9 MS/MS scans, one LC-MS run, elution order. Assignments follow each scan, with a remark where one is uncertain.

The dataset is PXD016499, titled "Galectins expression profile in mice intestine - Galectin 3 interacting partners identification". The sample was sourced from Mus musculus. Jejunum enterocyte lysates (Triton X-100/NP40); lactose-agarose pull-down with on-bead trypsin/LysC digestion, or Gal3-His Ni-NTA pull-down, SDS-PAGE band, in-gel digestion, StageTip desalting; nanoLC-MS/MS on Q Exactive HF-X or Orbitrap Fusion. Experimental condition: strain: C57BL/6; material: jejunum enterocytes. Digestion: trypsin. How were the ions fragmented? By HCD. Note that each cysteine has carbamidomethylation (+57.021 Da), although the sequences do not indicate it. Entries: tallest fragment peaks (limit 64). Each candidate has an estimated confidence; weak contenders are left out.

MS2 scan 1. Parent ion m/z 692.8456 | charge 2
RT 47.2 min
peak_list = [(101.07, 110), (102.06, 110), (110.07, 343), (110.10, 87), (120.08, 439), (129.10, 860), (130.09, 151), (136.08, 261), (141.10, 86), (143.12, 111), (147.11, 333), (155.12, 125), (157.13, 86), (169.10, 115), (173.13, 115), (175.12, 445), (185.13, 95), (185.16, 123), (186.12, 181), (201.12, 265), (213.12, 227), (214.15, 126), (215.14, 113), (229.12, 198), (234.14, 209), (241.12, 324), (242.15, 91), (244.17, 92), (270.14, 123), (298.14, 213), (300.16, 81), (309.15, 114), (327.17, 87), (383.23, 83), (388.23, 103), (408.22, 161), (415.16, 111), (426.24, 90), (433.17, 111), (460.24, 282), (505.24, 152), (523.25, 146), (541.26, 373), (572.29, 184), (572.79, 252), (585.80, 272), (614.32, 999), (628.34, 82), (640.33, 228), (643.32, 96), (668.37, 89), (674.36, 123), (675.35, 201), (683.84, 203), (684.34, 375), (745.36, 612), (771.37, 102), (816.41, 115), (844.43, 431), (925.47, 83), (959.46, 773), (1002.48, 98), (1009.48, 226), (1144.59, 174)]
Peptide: [+26.0157]-VDGKDVMPEVNR 0.80
Explained peaks:
mz,ion
102.06,Imm-E
175.12,y1
186.12,internal GK
201.12,internal EV-CO
213.12,a2
229.12,internal EV
241.12,b2
270.14,a3
298.14,b3
388.23,y3
408.22,b4-H2O
426.24,b4
523.25,b5-H2O
541.26,b5
572.79,y10++
614.32,y5
640.33,b6
683.84,prec-H2O++
745.36,y6
771.37,b7
844.43,y7
959.46,y8
1144.59,y10

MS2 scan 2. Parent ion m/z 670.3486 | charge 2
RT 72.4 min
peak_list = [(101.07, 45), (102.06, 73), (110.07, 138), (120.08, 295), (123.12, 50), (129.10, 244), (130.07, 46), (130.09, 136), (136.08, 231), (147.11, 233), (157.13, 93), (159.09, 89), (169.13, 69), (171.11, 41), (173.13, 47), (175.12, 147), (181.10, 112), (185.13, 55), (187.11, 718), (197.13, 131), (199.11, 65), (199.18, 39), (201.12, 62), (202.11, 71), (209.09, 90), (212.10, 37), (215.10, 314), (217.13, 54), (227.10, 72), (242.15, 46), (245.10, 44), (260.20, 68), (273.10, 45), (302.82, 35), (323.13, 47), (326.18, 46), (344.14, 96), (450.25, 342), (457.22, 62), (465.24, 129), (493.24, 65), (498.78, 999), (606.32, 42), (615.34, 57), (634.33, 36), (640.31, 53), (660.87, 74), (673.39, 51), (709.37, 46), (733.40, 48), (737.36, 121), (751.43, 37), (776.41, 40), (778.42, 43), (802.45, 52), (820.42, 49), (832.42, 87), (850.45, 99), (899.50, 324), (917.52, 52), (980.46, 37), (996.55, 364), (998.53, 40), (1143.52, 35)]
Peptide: DVEPPEH[+15.9949]FILK 0.70
Explained peaks:
mz,ion
102.06,Imm-E
110.07,Imm-H
120.08,Imm-F
129.10,y1-H2O
130.09,y1-NH3
147.11,y1
187.11,a2
199.11,internal EP-CO
209.09,internal EP-H2O
215.10,b2
227.10,internal EP
260.20,y2
450.25,y7++
498.78,y8++
640.31,internal PEH[+15.9949]FI
737.36,internal PPEH[+15.9949]FI
802.45,y6
899.50,y7
996.55,y8

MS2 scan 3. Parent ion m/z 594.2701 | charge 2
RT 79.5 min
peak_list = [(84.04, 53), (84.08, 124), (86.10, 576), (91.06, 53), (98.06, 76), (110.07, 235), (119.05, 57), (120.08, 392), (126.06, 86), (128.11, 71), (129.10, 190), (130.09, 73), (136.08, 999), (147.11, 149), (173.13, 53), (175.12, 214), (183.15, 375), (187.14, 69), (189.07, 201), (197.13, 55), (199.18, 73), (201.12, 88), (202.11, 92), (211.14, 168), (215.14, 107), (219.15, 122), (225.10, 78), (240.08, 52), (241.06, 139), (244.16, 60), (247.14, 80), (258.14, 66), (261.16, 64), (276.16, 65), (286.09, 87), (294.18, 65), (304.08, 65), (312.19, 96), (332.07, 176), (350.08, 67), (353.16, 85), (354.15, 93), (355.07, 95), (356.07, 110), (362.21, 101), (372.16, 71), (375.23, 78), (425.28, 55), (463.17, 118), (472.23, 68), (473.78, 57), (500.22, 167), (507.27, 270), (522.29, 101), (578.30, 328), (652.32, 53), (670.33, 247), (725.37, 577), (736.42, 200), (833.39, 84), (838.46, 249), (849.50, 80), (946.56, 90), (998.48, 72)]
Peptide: [+42.0106]-M[+15.9949]CLFAGFQR 0.90
Explained peaks:
mz,ion
84.04,Imm-Q-NH3
86.10,Imm-L/I
120.08,Imm-F
175.12,y1
286.09,b2-CH4SO
332.07,b2-H2O
350.08,b2
463.17,b3
507.27,y4
578.30,y5
725.37,y6
838.46,y7
998.48,y8

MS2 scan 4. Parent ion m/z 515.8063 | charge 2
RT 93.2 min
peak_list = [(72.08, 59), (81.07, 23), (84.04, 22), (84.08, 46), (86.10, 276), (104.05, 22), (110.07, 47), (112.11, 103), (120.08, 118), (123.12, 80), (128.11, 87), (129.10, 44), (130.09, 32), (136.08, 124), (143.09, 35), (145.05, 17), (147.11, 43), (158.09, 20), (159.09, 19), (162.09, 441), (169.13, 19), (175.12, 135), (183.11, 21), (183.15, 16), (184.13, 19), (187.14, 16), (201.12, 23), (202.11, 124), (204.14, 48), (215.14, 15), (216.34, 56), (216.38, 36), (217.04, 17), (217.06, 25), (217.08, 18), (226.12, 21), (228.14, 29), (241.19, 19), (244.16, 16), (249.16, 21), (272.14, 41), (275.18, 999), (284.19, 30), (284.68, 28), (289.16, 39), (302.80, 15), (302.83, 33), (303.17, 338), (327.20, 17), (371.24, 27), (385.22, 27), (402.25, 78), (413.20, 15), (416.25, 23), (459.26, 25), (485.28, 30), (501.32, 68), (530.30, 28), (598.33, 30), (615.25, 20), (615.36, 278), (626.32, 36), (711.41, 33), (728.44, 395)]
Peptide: [+26.0157]-LYLNVLNR 0.80
Explained peaks:
mz,ion
72.08,Imm-V
86.10,Imm-L/I
112.11,a1
136.08,Imm-Y
158.09,y1-NH3
175.12,y1
228.14,internal LN
272.14,y2-NH3
275.18,a2
289.16,y2
303.17,b2
327.20,internal LNV
385.22,y3-NH3
402.25,y3
416.25,b3
501.32,y4
530.30,b4
598.33,y5-NH3
615.36,y5
711.41,y6-NH3
728.44,y6

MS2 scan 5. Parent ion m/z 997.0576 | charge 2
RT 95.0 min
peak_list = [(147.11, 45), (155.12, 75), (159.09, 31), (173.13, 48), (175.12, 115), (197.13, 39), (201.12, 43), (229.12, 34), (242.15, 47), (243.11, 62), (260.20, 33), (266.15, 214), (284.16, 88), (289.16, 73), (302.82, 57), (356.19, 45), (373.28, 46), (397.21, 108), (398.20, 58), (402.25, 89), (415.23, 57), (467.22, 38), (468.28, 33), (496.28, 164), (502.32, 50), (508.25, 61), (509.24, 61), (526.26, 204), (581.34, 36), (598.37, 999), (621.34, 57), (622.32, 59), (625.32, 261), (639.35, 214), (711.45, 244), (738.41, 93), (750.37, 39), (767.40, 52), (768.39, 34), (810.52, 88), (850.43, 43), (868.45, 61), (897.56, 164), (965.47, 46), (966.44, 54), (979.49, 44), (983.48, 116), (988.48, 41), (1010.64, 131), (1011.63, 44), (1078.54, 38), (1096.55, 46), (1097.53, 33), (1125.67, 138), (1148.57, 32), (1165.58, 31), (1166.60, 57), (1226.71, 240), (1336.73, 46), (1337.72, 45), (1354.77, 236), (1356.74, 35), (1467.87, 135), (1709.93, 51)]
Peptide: [+42.0106]-LQNQLQTDLSVIPVINR 0.35
Explained peaks:
mz,ion
173.13,internal LS-CO
175.12,y1
197.13,internal PV
201.12,internal LS
229.12,internal DL
242.15,internal QL
243.11,internal QN
266.15,b2-H2O
284.16,b2
289.16,y2
356.19,internal NQL
398.20,b3
402.25,y3
508.25,b4-H2O
509.24,b4-NH3
526.26,b4
581.34,y5-NH3
598.37,y5
621.34,b5-H2O
622.32,b5-NH3
639.35,b5
711.45,y6
750.37,b6-NH3
767.40,b6
810.52,y7
850.43,b7-H2O
868.45,b7
897.56,y8
965.47,b8-H2O
966.44,b8-NH3
983.48,b8
1010.64,y9
1078.54,b9-H2O
1096.55,b9
1125.67,y10
1165.58,b10-H2O
1226.71,y11
1354.77,y12
1467.87,y13
1709.93,y15

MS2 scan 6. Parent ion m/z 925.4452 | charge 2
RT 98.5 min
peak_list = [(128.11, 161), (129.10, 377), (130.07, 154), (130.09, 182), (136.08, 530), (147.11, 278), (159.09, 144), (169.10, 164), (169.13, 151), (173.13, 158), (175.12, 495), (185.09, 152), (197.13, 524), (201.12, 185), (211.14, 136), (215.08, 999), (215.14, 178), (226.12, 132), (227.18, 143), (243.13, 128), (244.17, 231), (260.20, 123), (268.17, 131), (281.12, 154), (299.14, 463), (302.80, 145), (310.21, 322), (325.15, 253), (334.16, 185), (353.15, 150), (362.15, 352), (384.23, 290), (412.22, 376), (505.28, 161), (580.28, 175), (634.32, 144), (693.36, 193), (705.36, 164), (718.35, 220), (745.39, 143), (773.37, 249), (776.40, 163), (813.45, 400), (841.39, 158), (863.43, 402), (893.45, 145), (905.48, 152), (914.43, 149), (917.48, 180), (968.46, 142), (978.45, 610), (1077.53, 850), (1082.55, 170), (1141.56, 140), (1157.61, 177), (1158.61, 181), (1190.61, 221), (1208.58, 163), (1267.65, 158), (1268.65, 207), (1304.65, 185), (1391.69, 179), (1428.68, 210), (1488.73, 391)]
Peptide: [+26.0157]-MGFPSNIVDSAAENMIK 0.85
Explained peaks:
mz,ion
129.10,y1-H2O
130.07,a1
130.09,y1-NH3
147.11,y1
215.08,b2
260.20,y2
281.12,internal PSN-H2O
299.14,internal PSN
334.16,a3
362.15,b3
412.22,internal PSNI
505.28,y4
634.32,y5
705.36,y6
773.37,b7
776.40,y7
863.43,y8
978.45,y9
1077.53,y10
1190.61,y11
1304.65,y12
1391.69,y13
1488.73,y14

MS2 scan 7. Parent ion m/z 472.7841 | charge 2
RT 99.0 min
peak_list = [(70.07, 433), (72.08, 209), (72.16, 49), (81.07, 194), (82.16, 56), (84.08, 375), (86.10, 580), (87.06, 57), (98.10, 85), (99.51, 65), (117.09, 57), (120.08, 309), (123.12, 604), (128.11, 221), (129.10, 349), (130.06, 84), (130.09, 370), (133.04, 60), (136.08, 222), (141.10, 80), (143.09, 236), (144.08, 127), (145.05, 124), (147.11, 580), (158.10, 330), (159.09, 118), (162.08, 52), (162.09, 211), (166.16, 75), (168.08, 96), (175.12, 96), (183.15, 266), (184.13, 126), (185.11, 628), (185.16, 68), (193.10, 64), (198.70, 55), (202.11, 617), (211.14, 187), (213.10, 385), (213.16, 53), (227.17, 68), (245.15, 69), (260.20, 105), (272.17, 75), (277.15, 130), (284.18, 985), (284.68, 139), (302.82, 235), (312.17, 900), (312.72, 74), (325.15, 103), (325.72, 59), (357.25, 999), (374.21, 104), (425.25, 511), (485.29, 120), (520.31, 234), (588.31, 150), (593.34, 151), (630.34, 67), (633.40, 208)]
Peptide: [+26.0157]-VWIYPIK 0.90
Explained peaks:
mz,ion
70.07,Imm-P
72.08,Imm-V
84.08,Imm-K-NH3
86.10,Imm-L/I
98.10,a1
129.10,y1-H2O
130.09,y1-NH3
136.08,Imm-Y
147.11,y1
159.09,Imm-W
183.15,internal PI-CO
211.14,internal PI
260.20,y2
277.15,internal IY
284.18,a2
312.17,b2
357.25,y3
374.21,internal IYP
425.25,b3
520.31,y4
588.31,b4
633.40,y5

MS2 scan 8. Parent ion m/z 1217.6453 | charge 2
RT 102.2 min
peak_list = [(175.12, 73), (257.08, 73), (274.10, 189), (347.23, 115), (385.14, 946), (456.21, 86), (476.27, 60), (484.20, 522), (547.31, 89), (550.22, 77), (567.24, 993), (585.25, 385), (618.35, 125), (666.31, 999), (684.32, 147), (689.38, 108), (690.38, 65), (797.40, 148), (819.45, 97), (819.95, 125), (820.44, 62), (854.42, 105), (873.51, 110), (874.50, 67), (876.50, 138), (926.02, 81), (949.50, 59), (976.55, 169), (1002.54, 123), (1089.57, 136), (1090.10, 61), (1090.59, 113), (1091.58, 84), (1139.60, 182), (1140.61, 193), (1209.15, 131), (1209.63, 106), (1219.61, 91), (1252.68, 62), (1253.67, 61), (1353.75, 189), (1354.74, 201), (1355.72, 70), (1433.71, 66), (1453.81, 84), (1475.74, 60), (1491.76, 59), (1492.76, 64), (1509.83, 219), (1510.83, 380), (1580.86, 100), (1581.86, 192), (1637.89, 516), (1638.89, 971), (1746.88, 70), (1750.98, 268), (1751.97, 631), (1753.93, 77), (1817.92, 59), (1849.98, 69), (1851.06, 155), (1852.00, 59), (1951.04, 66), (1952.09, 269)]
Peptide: [+26.0157]-DDQVTVIGAGVTLHEALAAAESLK 0.90
Explained peaks:
mz,ion
257.08,b2
347.23,y3
385.14,b3
456.21,a4
476.27,y4
484.20,b4
547.31,y5
567.24,b5-H2O
585.25,b5
618.35,y6
666.31,b6-H2O
684.32,b6
689.38,y7
797.40,b7
819.45,y17++
819.95,y17++ iso1
854.42,b8
873.51,y9
1002.54,y10
1139.60,y11
1140.61,y11 iso1
1209.15,prec-NH3++
1252.68,y12
1353.75,y13
1354.74,y13 iso1
1509.83,y15
1510.83,y15 iso1
1580.86,y16
1637.89,y17
1638.89,y17 iso1
1750.98,y18

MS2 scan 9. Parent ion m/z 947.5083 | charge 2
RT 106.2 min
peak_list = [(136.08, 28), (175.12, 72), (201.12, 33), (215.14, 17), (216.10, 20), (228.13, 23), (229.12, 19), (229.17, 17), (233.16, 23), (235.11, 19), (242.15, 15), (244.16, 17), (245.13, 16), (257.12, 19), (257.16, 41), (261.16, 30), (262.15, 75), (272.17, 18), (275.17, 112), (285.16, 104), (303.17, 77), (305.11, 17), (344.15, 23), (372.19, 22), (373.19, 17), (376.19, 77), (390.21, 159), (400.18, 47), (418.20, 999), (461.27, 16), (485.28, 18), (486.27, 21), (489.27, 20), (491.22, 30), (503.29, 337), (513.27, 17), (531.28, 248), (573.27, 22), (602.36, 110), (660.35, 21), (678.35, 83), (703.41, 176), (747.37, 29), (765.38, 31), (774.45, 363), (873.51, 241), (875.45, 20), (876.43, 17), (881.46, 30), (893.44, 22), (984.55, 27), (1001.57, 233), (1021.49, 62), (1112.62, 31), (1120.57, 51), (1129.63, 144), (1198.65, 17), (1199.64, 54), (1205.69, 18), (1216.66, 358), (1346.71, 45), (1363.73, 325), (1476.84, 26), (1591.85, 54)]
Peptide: [+42.0106]-LFDIFSQQVATVIQSR 0.60
Explained peaks:
mz,ion
175.12,y1
201.12,internal TV
216.10,internal SQ
228.13,internal QV
229.12,internal DI
233.16,internal IF-CO
235.11,internal FS
242.15,internal IQ
245.13,y2-NH3
257.12,internal QQ
261.16,internal IF
262.15,y2
275.17,a2
285.16,b2-H2O
303.17,b2
344.15,internal SQQ
373.19,y3-NH3
376.19,internal FDI
390.21,y3
400.18,b3-H2O
418.20,b3
486.27,y4-NH3
491.22,internal FSQQ
503.29,y4
513.27,b4-H2O
531.28,b4
602.36,y5
678.35,b5
703.41,y6
747.37,b6-H2O
765.38,b6
774.45,y7
873.51,y8
893.44,b7
984.55,y9-NH3
1001.57,y9
1021.49,b8
1120.57,b9
1129.63,y10
1198.65,y11-H2O
1199.64,y11-NH3
1216.66,y11
1346.71,y12-NH3
1363.73,y12
1591.85,y14